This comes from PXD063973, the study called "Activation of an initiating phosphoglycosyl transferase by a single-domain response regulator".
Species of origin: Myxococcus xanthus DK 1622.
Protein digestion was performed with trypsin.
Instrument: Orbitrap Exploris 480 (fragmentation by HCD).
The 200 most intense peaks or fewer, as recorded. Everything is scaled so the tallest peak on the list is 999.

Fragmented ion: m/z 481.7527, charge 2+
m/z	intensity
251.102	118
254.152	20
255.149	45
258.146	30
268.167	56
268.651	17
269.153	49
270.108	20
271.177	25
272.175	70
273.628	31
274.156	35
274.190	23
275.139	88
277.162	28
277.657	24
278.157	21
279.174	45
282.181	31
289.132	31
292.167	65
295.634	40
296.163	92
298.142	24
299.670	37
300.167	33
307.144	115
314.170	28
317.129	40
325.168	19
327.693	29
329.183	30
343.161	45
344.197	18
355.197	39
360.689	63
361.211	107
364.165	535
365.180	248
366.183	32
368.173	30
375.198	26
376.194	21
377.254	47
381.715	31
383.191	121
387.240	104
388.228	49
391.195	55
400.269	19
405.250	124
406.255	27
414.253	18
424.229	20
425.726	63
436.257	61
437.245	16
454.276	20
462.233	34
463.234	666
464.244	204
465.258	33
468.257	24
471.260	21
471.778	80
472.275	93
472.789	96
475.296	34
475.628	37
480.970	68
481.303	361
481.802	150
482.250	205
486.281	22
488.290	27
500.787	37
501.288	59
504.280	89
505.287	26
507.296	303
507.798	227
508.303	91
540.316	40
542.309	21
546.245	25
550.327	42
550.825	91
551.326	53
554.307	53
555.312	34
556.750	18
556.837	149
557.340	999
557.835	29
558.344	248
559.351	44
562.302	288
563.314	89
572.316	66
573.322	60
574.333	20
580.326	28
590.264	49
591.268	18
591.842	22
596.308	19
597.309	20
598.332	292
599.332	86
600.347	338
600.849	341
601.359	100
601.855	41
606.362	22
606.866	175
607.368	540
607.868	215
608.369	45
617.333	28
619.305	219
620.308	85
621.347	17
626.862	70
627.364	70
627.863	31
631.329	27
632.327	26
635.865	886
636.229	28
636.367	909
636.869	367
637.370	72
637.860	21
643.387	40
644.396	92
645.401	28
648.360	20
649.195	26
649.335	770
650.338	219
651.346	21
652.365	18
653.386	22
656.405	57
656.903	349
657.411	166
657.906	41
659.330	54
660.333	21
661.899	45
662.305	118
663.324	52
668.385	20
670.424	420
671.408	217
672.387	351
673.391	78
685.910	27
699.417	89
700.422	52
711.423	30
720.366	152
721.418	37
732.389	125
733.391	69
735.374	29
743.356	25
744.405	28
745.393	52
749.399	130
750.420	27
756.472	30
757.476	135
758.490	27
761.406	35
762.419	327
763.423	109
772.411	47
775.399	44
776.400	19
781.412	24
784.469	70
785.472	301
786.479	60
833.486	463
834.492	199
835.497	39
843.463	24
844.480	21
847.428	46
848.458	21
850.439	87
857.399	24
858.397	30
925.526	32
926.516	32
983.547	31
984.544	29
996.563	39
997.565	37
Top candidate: EALSVVGC[+57.0215]K
Confidence: confident, 99%
Alternative assignments: none
Modified residues: carbamidomethylation on C8
Theoretical neutral mass: 961.4903 Da
Error: +0.6 ppm
Matched intensity: 17%
Cleavages seen: 6 of 8
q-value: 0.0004
Stretches of unproven order: E1-A2, C8-K9
Labelled peaks:
y2-H2O 289.132
b3-H2O 296.163
y2 307.144
b3 314.170
y6++ 325.168
y3 364.165
y7++ 381.715
b4-H2O 383.191
y4 463.234
y5 562.302
y6-H2O 631.329
y6 649.335
y6 iso1 650.338
y6 iso2 651.346
y7-H2O 744.405
y7-NH3 745.393
y7 762.419
y7 iso1 763.423